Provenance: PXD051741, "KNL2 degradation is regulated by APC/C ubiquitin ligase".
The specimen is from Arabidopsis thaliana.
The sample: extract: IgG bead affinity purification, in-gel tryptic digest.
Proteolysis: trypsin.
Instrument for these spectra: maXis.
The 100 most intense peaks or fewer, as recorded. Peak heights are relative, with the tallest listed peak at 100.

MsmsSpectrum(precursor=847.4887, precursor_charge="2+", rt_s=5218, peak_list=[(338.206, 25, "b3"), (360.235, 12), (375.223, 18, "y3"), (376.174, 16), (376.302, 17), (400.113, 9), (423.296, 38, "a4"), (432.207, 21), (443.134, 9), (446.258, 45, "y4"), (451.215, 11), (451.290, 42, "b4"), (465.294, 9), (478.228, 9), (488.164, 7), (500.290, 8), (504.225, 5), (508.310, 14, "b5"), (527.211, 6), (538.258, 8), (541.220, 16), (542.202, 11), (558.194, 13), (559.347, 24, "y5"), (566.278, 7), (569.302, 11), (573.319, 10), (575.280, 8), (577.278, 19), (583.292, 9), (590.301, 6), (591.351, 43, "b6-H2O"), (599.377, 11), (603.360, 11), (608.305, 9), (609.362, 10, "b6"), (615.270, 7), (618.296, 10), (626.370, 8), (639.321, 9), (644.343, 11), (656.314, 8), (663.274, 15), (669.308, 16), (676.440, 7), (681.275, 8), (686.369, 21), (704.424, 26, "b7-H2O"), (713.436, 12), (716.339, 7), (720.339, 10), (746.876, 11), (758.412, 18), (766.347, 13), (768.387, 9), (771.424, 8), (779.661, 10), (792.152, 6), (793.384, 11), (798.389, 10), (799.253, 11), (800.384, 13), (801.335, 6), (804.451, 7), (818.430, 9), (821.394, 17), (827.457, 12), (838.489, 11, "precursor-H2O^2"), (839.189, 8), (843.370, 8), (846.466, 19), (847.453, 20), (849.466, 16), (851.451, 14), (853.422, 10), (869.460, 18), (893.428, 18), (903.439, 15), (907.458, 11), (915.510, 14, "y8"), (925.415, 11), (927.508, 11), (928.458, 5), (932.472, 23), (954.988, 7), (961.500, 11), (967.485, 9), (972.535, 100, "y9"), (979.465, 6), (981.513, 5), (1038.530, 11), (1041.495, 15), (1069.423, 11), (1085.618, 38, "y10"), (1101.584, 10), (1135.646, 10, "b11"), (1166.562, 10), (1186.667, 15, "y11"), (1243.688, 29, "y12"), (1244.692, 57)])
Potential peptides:
* [Gln->pyro-Glu]-QLLIGTIGDQILALDK 99%
Monoisotopic mass: 1692.9662 Da
Precursor error: -2.0 ppm
Matched intensity: 34%
Precursor neutral mass: 1692.963 Da